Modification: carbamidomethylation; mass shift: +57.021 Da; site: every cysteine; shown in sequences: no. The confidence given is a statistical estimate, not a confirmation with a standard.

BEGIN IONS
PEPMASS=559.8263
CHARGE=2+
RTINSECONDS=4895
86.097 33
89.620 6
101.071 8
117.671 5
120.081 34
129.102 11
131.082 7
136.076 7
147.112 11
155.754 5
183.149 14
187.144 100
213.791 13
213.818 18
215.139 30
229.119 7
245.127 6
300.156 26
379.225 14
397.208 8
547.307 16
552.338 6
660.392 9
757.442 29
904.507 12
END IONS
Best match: TIFPLGELTK
How sure: low, 50%
Other contenders: TLFPLGELTK [low, 50%]
I/L variants: identical fragment masses.
Neutral mass: 1117.638 Da
Assignments under the best match: 147.11 [y1]; 547.31 [y5]; 660.39 [y6]; 757.44 [y7]; 379.23 [y7++]; 904.51 [y8]; 215.14 [b2]; 129.10 [y1-H2O]; 187.14 [a2]; 245.13 [internal FP]; 300.16 [internal LGE]; 397.21 [internal PLGE]; 86.10 [Imm-L/I]; 120.08 [Imm-F]

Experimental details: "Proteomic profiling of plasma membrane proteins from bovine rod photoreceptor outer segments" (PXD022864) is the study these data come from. Species in the dataset: Bos taurus and Mus musculus. Sample conditions: material: retina serial section; section number: 3. The digestion used trypsin. The measurements used Q Exactive HF as the mass spectrometer and HCD for fragmentation.